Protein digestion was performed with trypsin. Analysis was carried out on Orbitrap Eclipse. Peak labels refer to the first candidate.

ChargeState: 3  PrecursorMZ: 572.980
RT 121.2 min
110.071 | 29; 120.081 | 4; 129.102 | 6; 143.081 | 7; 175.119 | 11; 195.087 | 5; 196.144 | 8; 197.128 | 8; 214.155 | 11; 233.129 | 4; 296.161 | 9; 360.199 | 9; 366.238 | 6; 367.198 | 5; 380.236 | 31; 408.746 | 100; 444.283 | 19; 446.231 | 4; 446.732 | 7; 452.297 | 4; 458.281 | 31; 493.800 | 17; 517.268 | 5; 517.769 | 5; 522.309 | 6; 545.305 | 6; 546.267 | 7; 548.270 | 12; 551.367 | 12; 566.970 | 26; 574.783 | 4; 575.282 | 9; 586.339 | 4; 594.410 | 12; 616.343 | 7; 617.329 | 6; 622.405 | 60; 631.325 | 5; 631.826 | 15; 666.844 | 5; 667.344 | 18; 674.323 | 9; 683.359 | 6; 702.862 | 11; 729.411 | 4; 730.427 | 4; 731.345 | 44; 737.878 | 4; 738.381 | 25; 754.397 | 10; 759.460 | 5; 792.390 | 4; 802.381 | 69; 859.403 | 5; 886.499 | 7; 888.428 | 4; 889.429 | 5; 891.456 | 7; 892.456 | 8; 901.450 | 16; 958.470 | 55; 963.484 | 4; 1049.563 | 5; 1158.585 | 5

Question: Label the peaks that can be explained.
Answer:
mz,ion
175.119,y1 +R
360.199,y3 +GQ
546.267,y5 +GE
674.323,y7 +GA
731.345,y8 +G
802.381,y9 +A
901.450,y10 +V
958.470,y11 +G
548.270,y12^2 +H
452.297,b4
551.367,b5 +V
622.405,b6 +A
759.460,b7 +H
380.236,b7^2
408.746,b8^2 +G
458.281,b9^2 +V
493.800,b10^2 +A
522.309,b11^2 +G
586.339,b13^2 +GA
574.783,y13-H2O^2
120.081,b2-NH3^2
594.410,a6
195.087,internal-HG
197.128,internal-VP
110.071,imm H

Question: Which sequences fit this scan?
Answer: RVPVVAHGVAGGAGEGQR (confidence 0.99)

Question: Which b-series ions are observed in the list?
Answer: b4, b5, b6, b7, b8, b9, b10, b11 and b13.

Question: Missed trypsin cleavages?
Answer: The count is 1, after R1.

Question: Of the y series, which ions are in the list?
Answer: y1, y3, y5, y7, y8, y9, y10, y11 and y12.

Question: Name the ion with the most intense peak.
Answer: For m/z 408.746, the assignment is b8^2: the first 8 residues (RVPVVAHG), charge 2+.